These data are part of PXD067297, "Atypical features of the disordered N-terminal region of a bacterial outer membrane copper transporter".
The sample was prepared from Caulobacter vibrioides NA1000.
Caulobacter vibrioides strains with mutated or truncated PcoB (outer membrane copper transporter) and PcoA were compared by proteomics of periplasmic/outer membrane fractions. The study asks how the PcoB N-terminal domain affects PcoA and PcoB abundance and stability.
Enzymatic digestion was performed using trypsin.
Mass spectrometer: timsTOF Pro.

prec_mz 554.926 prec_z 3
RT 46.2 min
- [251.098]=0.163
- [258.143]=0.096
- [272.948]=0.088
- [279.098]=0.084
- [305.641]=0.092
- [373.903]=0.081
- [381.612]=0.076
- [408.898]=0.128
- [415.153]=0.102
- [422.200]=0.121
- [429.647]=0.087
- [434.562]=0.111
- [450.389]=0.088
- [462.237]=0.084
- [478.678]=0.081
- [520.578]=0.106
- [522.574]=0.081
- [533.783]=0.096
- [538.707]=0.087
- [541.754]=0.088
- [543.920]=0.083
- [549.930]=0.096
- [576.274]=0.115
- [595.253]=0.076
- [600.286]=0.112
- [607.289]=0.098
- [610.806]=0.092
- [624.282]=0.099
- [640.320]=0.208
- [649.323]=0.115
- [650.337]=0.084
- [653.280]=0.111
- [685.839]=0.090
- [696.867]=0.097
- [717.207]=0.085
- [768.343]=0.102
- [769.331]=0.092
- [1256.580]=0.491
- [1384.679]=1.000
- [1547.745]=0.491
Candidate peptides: no peptide assigned